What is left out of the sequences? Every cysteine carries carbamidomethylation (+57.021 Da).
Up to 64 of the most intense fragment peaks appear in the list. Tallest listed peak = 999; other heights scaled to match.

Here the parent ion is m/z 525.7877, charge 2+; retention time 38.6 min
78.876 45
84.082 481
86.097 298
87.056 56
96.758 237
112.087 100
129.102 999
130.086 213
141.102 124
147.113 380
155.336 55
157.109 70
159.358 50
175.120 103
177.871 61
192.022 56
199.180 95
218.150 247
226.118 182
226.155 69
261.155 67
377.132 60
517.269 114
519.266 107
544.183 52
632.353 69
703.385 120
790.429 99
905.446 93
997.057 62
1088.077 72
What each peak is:
147.113: y1 +K
261.155: y2 +N
519.266: b4
632.353: b5 +L
703.385: b6 +A
790.429: b7 +S
129.102: y1-H2O
130.086: y1-NH3
517.269: p-NH3²⁺
84.082: imm K-NH3
86.097: imm L/I
87.056: imm N
112.087: imm R-NH3
Proposed sequence: RQAYLASNK
Posterior probability: 0.99
Could also be: nothing close
Monoisotopic mass: 1049.5618 Da; Error: -0.9 ppm; Share of listed intensity explained: 64%; Source protein: Large ribosomal subunit protein uL4 C-terminal domain-containing protein (TRIADDRAFT_63312, B3RZ62)

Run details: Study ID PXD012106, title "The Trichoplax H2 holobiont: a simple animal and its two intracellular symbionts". Taxonomy: Trichoplax sp. H2. Recorded for this sample: material: whole animals. Protease: trypsin. Instrument = Q Exactive; fragmentation = HCD.